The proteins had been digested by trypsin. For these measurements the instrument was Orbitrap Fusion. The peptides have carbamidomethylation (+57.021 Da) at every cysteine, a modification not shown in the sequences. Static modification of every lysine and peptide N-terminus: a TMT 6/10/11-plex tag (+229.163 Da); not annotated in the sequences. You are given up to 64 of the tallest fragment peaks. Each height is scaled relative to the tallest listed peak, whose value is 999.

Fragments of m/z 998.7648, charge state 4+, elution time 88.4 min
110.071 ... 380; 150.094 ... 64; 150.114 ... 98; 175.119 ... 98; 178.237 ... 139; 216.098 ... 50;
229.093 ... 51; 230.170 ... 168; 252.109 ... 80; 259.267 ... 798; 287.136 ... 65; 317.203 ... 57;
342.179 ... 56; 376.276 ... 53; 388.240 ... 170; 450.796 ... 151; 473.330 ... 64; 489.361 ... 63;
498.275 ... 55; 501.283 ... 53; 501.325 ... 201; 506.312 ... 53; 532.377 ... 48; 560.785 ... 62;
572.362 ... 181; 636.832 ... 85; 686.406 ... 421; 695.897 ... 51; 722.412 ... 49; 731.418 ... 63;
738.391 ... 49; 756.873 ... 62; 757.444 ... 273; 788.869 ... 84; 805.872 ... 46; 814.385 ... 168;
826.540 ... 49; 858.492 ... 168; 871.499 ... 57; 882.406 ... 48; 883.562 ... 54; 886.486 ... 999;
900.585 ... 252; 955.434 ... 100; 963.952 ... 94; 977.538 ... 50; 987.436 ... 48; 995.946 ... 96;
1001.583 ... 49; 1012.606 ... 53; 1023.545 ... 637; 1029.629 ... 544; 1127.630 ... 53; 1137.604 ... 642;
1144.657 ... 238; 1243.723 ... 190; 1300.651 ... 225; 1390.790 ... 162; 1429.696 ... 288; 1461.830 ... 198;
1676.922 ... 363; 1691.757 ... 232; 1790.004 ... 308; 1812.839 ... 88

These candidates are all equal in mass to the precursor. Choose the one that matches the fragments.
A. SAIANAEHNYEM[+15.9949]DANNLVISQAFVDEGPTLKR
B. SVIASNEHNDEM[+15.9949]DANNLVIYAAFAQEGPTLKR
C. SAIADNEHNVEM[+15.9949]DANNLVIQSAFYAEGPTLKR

Final answer: A, SAIANAEHNYEM[+15.9949]DANNLVISQAFVDEGPTLKR.

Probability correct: 0.99
Peak identities: Imm-H 110.07, y1 175.12, internal SQ 216.10, internal NN 229.09, tag ion 230.17, internal HN 252.11, internal SQA 287.14, b1 317.20, internal NNL 342.18, b2 388.24, y6^2 450.80, a3 473.33, b3 501.33, y7-H2O^2 506.31, y2 532.38, b9-NH3^2 560.79, b4 572.36, b5 686.41, y10^2 695.90, y11-H2O^2 722.41, y11^2 731.42, b6 757.44, b12^2 788.87, y5-NH3 826.54, a7 858.49, y6-NH3 883.56, b7 886.49, y6 900.59, b16-NH3^2 987.44, b16^2 995.95, y16^2 1001.58, y7-NH3 1012.61, b8 1023.55, y7 1029.63, y8-NH3 1127.63, y8 1144.66, y9 1243.72, b10 1300.65, y10 1390.79, b11 1429.70, y11 1461.83, y13 1676.92, b13 1691.76, y14 1790.00, b15-CH4SO 1812.84